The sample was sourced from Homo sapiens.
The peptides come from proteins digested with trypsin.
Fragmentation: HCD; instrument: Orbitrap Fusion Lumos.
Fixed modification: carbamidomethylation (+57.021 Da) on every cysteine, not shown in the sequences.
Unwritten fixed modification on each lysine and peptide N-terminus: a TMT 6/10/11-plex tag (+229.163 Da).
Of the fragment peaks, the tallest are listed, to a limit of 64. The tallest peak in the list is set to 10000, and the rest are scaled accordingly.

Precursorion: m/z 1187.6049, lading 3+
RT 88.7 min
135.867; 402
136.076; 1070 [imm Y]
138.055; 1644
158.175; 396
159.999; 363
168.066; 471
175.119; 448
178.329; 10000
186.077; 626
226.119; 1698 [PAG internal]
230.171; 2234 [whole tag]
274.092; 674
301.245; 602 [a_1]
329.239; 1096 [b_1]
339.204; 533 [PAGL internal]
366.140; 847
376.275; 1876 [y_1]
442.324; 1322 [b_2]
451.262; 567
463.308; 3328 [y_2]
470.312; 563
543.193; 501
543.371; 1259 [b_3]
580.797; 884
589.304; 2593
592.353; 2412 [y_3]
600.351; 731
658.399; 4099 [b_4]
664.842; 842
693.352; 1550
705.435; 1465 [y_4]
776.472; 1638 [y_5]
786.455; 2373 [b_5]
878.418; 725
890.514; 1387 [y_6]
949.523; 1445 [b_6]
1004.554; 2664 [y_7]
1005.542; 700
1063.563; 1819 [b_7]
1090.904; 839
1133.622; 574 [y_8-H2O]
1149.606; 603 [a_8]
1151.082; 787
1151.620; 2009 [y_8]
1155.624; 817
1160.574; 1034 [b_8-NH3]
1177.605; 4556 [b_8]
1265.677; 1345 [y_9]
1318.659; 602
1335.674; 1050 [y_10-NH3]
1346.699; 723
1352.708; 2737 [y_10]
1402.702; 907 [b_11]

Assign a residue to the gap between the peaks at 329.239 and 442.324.
With a residue mass of 113.084, leucine or isoleucine (L/I) matches the gap of 113.085.

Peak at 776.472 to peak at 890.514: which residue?
The gap is 114.042, which matches asparagine (N), residue mass 114.043.

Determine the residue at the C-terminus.
Lysine, i.e. K.

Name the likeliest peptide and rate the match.
VITN[Deamidated]QYNNPAGLYSSENISNFNNALESK (98%)